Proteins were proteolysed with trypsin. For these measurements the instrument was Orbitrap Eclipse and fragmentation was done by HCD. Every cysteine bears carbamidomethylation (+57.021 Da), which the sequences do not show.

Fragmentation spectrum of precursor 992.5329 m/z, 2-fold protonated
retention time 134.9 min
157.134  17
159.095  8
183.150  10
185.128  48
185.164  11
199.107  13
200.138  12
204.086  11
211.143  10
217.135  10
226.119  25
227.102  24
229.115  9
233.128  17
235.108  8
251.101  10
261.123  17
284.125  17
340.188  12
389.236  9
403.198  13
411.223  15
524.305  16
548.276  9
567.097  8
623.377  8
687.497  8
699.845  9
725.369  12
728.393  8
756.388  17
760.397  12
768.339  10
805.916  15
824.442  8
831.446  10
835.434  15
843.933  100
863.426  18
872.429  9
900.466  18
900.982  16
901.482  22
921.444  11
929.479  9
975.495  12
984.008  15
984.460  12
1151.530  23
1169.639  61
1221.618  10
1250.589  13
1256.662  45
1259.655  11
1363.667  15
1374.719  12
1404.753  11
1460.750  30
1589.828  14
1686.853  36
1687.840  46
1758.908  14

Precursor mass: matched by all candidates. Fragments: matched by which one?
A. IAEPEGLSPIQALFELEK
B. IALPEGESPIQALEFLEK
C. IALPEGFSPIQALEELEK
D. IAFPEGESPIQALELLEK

C; IALPEGFSPIQALEELEK.

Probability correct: 99%
Fragment matches:
157.134	a2
183.150	internal LP-CO
185.128	b2
199.107	internal PE-CO
211.143	internal LP
227.102	internal PE
235.108	internal FS
284.125	internal PEG
340.188	internal LPE
389.236	y3
411.223	internal ALPE
524.305	b5
728.393	b7
760.397	y6
831.446	y7
835.434	y15-NH3^2
843.933	y15^2
900.466	y16^2
984.008	parent-NH3^2
1169.639	y10
1256.662	y11
1460.750	y13
1589.828	y14
1686.853	y15